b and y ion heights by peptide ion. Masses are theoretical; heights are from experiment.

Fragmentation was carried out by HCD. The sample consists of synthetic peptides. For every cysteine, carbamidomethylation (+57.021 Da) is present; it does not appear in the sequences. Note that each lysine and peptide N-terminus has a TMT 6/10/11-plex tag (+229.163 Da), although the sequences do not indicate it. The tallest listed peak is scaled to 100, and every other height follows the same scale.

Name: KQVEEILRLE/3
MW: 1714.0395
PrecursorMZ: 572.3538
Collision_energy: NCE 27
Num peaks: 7
294.218 33 b1^2
358.247 33 b2^2
407.781 67 b3^2
472.302 67 b4^2
536.824 100 b5^2
593.366 67 b6^2
649.908 33 b7^2

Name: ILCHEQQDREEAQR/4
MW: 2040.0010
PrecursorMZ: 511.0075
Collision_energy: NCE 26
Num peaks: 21
175.119 6 y1
343.254 6 b1
374.215 6 y3
377.218 28 b4^2
394.704 17 y6^2
441.739 39 b5^2
452.218 6 y7^2
456.338 17 b2
475.887 22 y11^3
503.257 6 y4
505.768 6 b6^2
516.247 17 y8^2
529.231 6 y12^3
556.605 11 b11^3
569.797 6 b7^2
580.276 61 y9^2
616.369 28 b3
622.970 6 b13^3
627.311 11 b8^2
644.797 100 y10^2
713.327 22 y11^2

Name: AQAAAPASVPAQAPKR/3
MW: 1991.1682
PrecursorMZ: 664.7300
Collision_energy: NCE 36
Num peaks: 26
175.119 13 y1
301.207 38 b1
315.218 9 y3^2
350.737 7 y4^2
414.766 4 y5^2
429.266 27 b2
450.285 1 y6^2
498.811 100 y7^2
500.303 25 b3
548.345 8 y8^2
571.340 38 b4
591.861 5 y9^2
627.380 2 y10^2
629.430 7 y3
642.377 74 b5
675.906 32 y11^2
700.467 4 y4
711.425 8 y12^2
746.943 6 y13^2
782.462 6 y14^2
810.467 4 b7
828.525 2 y5
846.491 4 y15^2
897.499 7 b8
899.562 2 y6
909.536 2 b15^2